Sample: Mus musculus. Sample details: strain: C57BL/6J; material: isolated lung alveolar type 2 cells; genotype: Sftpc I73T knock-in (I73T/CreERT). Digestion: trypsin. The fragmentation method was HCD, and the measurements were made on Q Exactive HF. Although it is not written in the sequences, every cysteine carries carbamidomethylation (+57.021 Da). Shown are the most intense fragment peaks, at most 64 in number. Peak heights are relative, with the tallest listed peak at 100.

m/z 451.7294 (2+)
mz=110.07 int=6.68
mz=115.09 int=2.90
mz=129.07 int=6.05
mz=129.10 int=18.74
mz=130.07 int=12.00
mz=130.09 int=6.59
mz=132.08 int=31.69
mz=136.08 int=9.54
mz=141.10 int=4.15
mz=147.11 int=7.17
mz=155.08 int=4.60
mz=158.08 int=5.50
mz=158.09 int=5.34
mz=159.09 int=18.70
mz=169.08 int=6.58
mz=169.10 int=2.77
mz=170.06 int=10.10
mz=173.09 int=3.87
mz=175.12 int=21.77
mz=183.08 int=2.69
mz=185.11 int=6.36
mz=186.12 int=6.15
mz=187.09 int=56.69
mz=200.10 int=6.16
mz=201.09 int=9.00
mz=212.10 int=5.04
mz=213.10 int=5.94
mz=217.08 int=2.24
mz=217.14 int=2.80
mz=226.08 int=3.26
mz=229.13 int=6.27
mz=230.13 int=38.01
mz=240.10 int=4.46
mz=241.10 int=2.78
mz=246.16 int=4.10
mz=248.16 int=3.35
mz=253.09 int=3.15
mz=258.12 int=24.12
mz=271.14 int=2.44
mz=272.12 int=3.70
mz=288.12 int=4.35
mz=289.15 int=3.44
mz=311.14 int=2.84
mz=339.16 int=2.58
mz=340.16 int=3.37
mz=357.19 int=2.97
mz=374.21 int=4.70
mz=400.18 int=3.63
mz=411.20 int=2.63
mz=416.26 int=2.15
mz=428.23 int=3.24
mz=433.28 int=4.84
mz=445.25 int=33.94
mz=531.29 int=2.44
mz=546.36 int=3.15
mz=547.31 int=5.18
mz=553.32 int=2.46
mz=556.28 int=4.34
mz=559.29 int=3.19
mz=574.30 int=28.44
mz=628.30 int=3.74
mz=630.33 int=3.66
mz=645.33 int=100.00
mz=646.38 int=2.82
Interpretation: AWAEAQAR
Match probability: 0.99
Runners-up: nothing close
PTMs: none
Calculated mass: 901.4406 Da
Mass error: +4.0 ppm
Matched intensity: 54%
Backbone bonds with an ion: 6 of 7
Organism: Mus musculus
Precursor neutral mass: 901.444 Da
Order taken from the database: A1-W2
Ions assigned: y6+ at 645.33; a2+ at 230.13; y4+ at 445.25; y5+ at 574.30; b2+ at 258.12; y1+ at 175.12; imm. W at 159.09; int(AE) at 201.09; y2-NH3+ at 229.13; int(AQ) at 200.10; y1-NH3+ at 158.09; y3+ at 374.21; y5-H2O+ at 556.28; y2+ at 246.16; int(AE-CO) at 173.09; y6-NH3+ at 628.30; int(AEA) at 272.12; int(AEAQ) at 400.18; y4-NH3+ at 428.23; y3-NH3+ at 357.19; int(AE-H2O) at 183.08; int(AQA) at 271.14